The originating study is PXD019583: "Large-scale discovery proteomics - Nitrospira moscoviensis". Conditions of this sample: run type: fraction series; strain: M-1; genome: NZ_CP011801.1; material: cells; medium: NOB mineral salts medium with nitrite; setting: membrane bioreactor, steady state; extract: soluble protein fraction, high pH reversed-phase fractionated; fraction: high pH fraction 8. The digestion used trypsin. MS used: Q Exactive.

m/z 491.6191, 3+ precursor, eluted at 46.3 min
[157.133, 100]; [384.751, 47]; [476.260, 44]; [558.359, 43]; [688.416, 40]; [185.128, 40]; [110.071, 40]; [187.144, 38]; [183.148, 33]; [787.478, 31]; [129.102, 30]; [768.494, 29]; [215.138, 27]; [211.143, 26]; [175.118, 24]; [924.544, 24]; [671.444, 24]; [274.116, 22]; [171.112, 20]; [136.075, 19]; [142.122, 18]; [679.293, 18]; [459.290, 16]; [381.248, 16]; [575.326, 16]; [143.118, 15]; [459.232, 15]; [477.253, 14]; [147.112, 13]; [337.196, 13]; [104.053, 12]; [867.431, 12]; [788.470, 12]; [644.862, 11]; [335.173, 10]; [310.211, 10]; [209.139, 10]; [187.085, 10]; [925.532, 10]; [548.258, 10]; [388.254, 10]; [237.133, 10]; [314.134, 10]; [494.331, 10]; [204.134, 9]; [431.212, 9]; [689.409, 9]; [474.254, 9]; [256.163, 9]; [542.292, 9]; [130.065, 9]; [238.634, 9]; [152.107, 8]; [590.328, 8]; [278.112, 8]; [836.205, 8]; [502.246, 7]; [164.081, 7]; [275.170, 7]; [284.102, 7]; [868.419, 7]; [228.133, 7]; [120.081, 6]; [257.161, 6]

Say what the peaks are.
175.118 → y1
476.260 → y4
238.634 → y4++
575.326 → y5
688.416 → y6
787.478 → y7
924.544 → y8
644.862 → y12++
185.128 → b2
256.163 → b3
459.232 → y4-NH3
157.133 → a2
228.133 → internal AVG
310.211 → internal LVP
431.212 → internal VGHH
110.071 → imm. H
120.081 → imm. F

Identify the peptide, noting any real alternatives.
AIAVGHHVLVPFGR
Confidence: very strong
Probably mixed in: LTPLVALQK, charge 2, m/z 491.82; its peaks: y1 147.112, b2 215.138, y2 275.170, y3 388.254, y4 459.290, y5 558.359, y6 671.444, y7 768.494